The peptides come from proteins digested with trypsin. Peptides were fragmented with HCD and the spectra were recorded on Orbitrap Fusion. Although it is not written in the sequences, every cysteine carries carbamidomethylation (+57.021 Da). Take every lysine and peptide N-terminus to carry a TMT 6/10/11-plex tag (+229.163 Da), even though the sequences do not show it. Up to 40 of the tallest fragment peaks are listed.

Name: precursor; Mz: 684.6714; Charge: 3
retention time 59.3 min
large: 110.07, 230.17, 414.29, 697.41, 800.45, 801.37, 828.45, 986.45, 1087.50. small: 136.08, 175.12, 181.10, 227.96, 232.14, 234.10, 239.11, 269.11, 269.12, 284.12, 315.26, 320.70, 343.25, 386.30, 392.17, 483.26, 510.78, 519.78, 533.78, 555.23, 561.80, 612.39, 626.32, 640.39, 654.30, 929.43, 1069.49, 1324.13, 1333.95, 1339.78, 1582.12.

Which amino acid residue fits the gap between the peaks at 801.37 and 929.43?
The separation is 128.06, consistent with glutamine (Q) at residue mass 128.06.

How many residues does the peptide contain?
Its length is 16 residues.

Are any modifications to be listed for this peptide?
The answer is no.

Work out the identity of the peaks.
ion	m/z
H immonium	110.07
Y immonium	136.08
y_1	175.12
cleaved tag	230.17
y_2	232.14
HT internal	239.11
MH internal	269.11
PEG internal	284.12
a_1	315.26
b_1	343.25
a_2	386.30
y_3	392.17
b_2	414.29
b_7++	483.26
b_8++	533.78
y_4	555.23
a_4	612.39
b_10++	626.32
b_4	640.39
y_5	654.30
b_5	697.41
a_6	800.45
y_6	801.37
b_6	828.45
y_7	929.43
y_8	986.45
y_9-H2O	1069.49
y_9	1087.50

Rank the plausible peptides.
IAPEGMHTGQFVYCGR
Certainty: 0.99

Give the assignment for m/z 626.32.
The signal at m/z 626.32 is annotated b_10++: the first 10 residues (IAPEGMHTGQ), charge 2+.

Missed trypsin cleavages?
Zero.